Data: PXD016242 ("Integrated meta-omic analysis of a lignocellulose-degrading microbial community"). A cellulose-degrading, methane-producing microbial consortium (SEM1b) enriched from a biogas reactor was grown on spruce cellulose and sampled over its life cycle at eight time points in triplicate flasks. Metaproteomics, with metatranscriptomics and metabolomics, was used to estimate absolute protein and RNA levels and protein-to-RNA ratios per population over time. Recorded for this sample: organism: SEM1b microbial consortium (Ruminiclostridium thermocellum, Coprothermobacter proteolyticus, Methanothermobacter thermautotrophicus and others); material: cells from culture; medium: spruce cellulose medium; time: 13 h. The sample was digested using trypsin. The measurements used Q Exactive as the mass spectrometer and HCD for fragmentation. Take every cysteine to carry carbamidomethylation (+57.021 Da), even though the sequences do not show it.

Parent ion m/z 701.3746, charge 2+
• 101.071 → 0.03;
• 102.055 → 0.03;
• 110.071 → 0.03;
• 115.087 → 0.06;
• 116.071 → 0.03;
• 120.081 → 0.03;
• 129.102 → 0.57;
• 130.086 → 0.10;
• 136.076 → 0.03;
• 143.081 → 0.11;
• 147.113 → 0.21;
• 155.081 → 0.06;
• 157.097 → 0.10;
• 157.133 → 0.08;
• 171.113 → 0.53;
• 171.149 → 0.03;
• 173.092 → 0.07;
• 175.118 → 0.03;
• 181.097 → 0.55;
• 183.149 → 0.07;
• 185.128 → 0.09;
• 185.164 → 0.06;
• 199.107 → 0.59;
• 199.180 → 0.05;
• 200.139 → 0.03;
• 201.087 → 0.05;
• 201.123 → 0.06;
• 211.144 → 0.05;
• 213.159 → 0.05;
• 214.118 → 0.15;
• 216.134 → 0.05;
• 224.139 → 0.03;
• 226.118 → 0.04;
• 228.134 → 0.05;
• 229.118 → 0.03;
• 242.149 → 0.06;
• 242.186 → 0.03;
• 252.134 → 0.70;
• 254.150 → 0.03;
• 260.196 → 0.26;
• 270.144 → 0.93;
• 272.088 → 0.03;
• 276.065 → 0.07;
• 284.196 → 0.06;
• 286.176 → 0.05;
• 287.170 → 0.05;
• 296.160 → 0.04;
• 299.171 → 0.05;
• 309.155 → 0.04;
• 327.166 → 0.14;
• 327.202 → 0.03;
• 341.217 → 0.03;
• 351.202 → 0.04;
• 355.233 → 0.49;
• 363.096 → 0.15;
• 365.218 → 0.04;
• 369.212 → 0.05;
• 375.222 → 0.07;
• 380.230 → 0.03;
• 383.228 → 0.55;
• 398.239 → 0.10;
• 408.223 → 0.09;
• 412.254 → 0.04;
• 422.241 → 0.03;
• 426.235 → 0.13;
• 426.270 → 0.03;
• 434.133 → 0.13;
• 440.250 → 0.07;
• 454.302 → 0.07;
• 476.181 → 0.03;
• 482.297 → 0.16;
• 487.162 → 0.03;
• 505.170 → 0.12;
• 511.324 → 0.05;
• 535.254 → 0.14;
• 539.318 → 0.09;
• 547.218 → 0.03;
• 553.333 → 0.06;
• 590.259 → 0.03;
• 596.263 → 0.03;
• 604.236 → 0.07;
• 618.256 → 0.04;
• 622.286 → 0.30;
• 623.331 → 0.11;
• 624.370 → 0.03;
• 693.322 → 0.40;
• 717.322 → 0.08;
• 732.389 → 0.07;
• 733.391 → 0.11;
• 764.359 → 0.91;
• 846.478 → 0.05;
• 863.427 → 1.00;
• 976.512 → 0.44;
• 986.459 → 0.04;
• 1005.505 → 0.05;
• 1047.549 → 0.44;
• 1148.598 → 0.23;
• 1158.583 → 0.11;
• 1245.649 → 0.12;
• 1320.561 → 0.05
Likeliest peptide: GVPTAIVAASCDIK
Certainty: very high
Molecular formula: C60H104N16O20S; Calculated mass: 1400.7334 Da; Precursor error: +0.9 ppm; Cleavages seen: 12 of 13; Protein: Glycerol-3-phosphate dehydrogenase [NAD(P)+] (gpsA, A3DE75); Species: Acetivibrio thermocellus; Neutral mass: 1400.735 Da; Residues whose order the peaks leave open: G1-V2
Annotation:
| m/z | ion |
|---|---|
| 115.09 | int. AA-CO |
| 129.10 | a2 |
| 130.09 | y1-NH3 |
| 143.08 | int. AA |
| 147.11 | y1 |
| 155.08 | int. TA-H2O |
| 157.10 | b2 |
| 157.13 | int. AI-CO |
| 171.11 | int. VA |
| 173.09 | int. TA |
| 181.10 | int. PT-H2O |
| 185.13 | int. AI |
| 185.16 | int. IV-CO |
| 199.11 | int. PT |
| 201.12 | int. DI-CO |
| 213.16 | int. IV |
| 229.12 | int. DI |
| 242.15 | int. VAA |
| 242.19 | y2-H2O |
| 252.13 | int. PTA-H2O |
| 254.15 | b3 |
| 260.20 | y2 |
| 270.14 | int. PTA |
| 276.07 | int. CD |
| 284.20 | int. AIV |
| 286.18 | int. TAI |
| 355.23 | int. AIVA |
| 363.10 | int. SCD |
| 369.21 | int. VPTA |
| 375.22 | y3 |
| 383.23 | int. PTAI |
| 398.24 | a5 |
| 408.22 | b5-H2O |
| 426.24 | b5 |
| 434.13 | int. ASCD |
| 476.18 | int. SCDI |
| 482.30 | int. PTAIV |
| 511.32 | a6 |
| 535.25 | y4 |
| 539.32 | b6 |
| 553.33 | int. PTAIVA |
| 622.29 | y5 |
| 623.33 | y12²⁺ |
| 693.32 | y6 |
| 764.36 | y7 |
| 863.43 | y8 |
| 976.51 | y9 |
| 1047.55 | y10 |
| 1148.60 | y11 |
| 1245.65 | y12 |